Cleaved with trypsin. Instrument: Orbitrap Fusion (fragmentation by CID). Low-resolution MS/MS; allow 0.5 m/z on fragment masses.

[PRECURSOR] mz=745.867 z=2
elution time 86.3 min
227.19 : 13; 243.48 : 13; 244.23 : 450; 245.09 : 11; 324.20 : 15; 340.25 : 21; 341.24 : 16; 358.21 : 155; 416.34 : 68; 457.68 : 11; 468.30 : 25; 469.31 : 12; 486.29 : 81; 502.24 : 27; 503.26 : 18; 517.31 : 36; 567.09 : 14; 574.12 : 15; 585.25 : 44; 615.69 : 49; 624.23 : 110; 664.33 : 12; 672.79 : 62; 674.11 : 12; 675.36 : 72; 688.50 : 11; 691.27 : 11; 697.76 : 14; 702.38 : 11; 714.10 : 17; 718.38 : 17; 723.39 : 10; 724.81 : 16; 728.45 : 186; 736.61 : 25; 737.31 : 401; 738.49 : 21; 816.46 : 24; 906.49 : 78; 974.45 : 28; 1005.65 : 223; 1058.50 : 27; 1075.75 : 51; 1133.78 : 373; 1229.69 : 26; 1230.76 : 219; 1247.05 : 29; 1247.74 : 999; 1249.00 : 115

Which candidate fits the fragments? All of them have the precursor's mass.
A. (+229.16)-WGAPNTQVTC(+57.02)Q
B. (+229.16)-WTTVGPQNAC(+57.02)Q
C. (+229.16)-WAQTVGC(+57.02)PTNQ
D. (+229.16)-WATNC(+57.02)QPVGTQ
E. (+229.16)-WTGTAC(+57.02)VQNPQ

E

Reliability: confident, 99%
Interpreted peaks: 244.23 y2; 340.25 y3-H2O; 358.21 y3; 416.34 b1; 468.30 y4-H2O; 486.29 y4; 517.31 b2; 585.25 y5; 675.36 b4; 728.45 b5-H2O; 737.31 p-H2O^2; 816.46 y7; 906.49 b6; 974.45 y9; 1005.65 b7; 1058.50 y10-NH3; 1133.78 b8; 1229.69 b9-H2O; 1230.76 b9-NH3; 1247.74 b9